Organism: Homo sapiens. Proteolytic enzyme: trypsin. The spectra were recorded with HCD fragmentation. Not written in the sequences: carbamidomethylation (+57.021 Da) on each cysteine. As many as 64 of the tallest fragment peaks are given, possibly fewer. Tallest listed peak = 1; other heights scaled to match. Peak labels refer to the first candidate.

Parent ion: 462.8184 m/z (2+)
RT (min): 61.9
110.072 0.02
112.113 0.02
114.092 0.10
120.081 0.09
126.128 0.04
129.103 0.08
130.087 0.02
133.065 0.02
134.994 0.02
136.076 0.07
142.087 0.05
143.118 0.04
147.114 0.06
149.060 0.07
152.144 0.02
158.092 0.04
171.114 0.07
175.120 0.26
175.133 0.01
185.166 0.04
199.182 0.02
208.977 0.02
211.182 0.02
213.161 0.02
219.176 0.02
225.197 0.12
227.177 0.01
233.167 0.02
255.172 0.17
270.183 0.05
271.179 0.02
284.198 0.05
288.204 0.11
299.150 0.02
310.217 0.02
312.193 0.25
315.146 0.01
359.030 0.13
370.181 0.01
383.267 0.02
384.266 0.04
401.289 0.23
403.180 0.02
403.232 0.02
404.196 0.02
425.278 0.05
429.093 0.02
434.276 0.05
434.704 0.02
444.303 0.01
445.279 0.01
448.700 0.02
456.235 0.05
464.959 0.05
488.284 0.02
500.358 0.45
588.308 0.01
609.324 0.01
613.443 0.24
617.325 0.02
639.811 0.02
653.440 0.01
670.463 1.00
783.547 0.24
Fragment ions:
y1: 175.12
y2: 288.20
y3: 401.29
y4: 500.36
y5: 613.44
y6: 670.46
y7: 783.55
b1: 142.09
b2: 255.17
b3: 312.19
b4: 425.28
y1-NH3: 158.09
y2-NH3: 271.18
y3-NH3: 384.27
y6-NH3: 653.44
a1: 114.09
a2: 227.18
a3: 284.20
LG-CO internal: 143.12
LG internal: 171.11
LV-CO internal: 185.17
LV internal: 213.16
GLV internal: 270.18
LGLV internal: 383.27
Likeliest peptide: (+42.01)-VLGLVLLR, probability 99%
Mods: acetylation on the N-terminus
Matched intensity: 73%
Bond coverage: 7 of 7
Neutral mass: 923.622 Da